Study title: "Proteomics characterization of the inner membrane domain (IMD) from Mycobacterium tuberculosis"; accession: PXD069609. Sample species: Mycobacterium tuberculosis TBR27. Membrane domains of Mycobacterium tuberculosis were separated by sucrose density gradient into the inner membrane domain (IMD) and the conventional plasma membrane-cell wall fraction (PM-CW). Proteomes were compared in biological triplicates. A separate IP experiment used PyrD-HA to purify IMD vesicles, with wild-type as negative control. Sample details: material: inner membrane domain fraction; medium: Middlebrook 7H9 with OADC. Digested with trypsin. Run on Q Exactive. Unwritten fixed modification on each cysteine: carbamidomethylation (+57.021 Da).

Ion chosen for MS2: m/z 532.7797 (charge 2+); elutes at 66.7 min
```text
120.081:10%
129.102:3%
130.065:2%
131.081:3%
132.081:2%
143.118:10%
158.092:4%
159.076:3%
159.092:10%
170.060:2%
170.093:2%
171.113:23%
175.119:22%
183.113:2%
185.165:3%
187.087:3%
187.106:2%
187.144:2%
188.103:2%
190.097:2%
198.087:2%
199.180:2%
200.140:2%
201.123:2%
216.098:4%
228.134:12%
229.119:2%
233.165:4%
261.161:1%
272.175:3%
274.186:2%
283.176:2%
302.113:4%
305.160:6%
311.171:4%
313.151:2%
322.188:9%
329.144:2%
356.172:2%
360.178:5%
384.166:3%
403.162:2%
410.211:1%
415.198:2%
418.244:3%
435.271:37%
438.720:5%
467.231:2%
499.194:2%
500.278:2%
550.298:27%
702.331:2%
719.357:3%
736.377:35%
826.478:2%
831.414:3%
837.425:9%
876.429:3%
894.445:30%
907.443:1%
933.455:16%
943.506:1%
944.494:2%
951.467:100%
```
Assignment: IGGTWDLFR
Match confidence: moderate
Lower-ranked matches: LGGTWDLFR, very low
The I/L forms fit the peaks equally well.
Precursor neutral mass: 1063.545 Da
Fragment annotation (best match): 175.119 -> y1, 322.188 -> y2, 435.271 -> y3, 550.298 -> y4, 736.377 -> y5, 837.425 -> y6, 894.445 -> y7, 951.467 -> y8, 171.113 -> b2, 228.134 -> b3, 158.092 -> y1-NH3, 305.160 -> y2-NH3, 418.244 -> y3-NH3, 719.357 -> y5-NH3, 360.178 -> y5-NH3^2, 410.211 -> y6-H2O^2, 876.429 -> y7-H2O, 438.720 -> y7-H2O^2, 933.455 -> y8-H2O, 467.231 -> y8-H2O^2, 311.171 -> b4-H2O, 143.118 -> a2, 200.140 -> a3, 131.081 -> int GT-CO, 159.076 -> int GT, 198.087 -> int GGT-H2O, 201.123 -> int DL-CO, 216.098 -> int GGT, 229.119 -> int DL, 233.165 -> int LF-CO, 261.161 -> int LF, 302.113 -> int WD, 403.162 -> int TWD, 415.198 -> int WDL, 120.081 -> imm(F), 159.092 -> imm(W)